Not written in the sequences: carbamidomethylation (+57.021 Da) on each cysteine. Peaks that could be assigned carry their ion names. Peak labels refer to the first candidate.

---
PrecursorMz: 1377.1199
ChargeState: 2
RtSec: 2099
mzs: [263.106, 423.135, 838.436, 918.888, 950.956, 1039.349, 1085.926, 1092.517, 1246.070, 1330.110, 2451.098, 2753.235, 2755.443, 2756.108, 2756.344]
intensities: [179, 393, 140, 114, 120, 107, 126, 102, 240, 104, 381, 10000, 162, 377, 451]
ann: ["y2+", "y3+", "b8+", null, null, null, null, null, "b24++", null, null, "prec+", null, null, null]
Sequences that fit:
  SVDPSRPVQYEGGGADTTATDIICPM(ox) [low, 60%]
Neutral mass: 2752.225 Da

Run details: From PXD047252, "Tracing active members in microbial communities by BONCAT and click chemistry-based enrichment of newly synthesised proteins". Species listed for the study: Saccharomyces cerevisiae and Escherichia coli str. K-12 substr. W3110. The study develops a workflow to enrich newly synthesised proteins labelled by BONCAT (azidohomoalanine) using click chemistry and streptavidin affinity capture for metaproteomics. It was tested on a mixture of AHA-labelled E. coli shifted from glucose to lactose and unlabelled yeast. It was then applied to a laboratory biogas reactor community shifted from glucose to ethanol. Sample details: extract: newly synthesised protein eluate (amino acid-blocked streptavidin beads). Peptides were produced with trypsin as the protease. The measurements were made on Bruker Daltonics timsTOF series.